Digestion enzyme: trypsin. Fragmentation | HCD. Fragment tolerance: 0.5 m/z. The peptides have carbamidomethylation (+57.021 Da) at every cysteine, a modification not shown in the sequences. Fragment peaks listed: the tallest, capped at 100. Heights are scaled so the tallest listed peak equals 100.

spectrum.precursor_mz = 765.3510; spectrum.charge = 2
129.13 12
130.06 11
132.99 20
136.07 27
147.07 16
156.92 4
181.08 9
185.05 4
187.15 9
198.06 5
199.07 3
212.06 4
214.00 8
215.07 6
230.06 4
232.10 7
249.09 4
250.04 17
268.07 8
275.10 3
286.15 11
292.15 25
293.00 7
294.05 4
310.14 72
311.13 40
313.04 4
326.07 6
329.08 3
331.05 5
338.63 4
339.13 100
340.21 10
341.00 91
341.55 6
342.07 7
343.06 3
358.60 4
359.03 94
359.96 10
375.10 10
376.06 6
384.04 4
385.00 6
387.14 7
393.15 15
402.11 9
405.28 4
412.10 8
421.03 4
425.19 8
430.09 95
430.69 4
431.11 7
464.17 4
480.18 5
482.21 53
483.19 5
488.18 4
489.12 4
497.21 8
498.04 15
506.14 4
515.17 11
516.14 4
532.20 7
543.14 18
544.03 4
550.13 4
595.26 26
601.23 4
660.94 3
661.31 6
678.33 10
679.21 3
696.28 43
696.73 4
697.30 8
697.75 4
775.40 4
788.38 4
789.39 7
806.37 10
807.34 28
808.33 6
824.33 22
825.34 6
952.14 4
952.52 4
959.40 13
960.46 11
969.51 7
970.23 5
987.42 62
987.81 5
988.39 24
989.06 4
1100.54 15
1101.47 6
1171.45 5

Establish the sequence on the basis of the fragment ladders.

From precursor m/z 765.3510 and charge 2+, the neutral mass comes to 1528.687 Da.

The y ladder begins at 19.018 (water plus a proton) and is read from the C-terminus:
y1 147.07: +128.05 = K/Q
y2 310.14: +163.07 = Y
y3 425.19: +115.05 = D
y4 482.21: +57.02 = G
y5 595.26: +113.05 = L/I
y6 696.28: +101.02 = T
y7 824.33: +128.05 = K/Q
y8 987.42: +163.09 = Y
y9 1100.54: +113.12 = L/I
What is left from the last y ion to MH+: 429.15 = residues left unassigned

The b ladder begins at 1.007 (a proton) and is read from the N-terminus:
b2 199.07: +198.06 = a gap that may be P + T, or V + V (this step gives no order)
b3 359.03: +159.96 = C(+57.02)
b4 430.09: +71.06 = A
b5 543.14: +113.05 = L/I

Putting the steps together: {198.06}CALY(K/Q)TLGDY(K/Q). This is not a full sequence. Leu and Ile weigh the same, so both are written L.

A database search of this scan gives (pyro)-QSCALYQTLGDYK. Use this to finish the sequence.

- (pyro)-QS: calculated 198.064, observed 198.06
The whole peptide comes to 1528.687 Da, against 1528.687 measured.

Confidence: 0.99
Ions assigned: 129.13 = y1-H2O, 136.07 = imm. Y, 147.07 = y1, 181.08 = b2-H2O, 199.07 = b2, 292.15 = y2-H2O, 310.14 = y2, 331.05 = a3, 341.00 = b3-H2O, 359.03 = b3, 359.96 = b3 M+1, 402.11 = a4, 412.10 = b4-H2O, 425.19 = y3, 430.09 = b4, 464.17 = y4-H2O, 482.21 = y4, 483.19 = y4 M+1, 515.17 = a5, 543.14 = b5, 544.03 = b5 M+1, 595.26 = y5, 678.33 = y6-H2O, 696.28 = y6, 806.37 = y7-H2O, 807.34 = y7-NH3, 808.33 = y7-NH3 M+1, 824.33 = y7, 825.34 = y7 M+1, 969.51 = y8-H2O, 987.42 = y8, 1100.54 = y9, 1101.47 = y9 M+1